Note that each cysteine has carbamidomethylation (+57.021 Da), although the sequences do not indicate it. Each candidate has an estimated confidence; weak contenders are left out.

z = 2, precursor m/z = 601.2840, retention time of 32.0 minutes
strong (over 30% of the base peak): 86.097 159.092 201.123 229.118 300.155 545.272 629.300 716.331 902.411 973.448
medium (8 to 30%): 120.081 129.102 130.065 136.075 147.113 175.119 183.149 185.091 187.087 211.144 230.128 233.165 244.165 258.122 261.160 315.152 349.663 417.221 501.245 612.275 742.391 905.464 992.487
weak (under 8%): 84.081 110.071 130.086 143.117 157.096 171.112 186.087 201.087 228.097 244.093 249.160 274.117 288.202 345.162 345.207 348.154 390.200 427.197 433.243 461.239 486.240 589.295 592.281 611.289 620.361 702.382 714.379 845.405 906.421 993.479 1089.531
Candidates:
1. DIAWSPDNQR [near certain, 99%]
Modifications: none
Formula: C51H76N16O18
Taxon: Psylliodes chrysocephalus
Precursor neutral mass: 1200.553 Da
Residues the ladder does not order: D1-I2, P6-D7, N8-Q9
Identified fragments:
a2+	201.12
y6+	716.33
b2+	229.12
y5+	629.30
imm. W	159.09
y7+	902.41
b3+	300.16
imm. L/I	86.10
y8+	973.45
int(AW)	258.12
y3+	417.22
y1+	175.12
y5++	315.15
int(AW-CO)	230.13
y5-NH3+	612.28
int(SP)	185.09
y6-H2O++	349.66
int(WS)	274.12
int(SP-CO)	157.10
p-H2O++	592.28
y5-H2O+	611.29
Likely co-fragmented peptide: LPSYLQPCPK [z=2] - y1+ 147.11, b2+ 211.14, y2+ 244.17, b4+ 461.24, y4+ 501.25, b6+ 702.38, y6+ 742.39, y8+ 992.49

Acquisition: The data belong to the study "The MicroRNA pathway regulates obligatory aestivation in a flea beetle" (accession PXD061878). Sample from Psylliodes chrysocephalus. Experimental condition: material: whole body, adult females (pool of 4). Proteins were cut into peptides with trypsin. Acquisition: HCD on Q Exactive.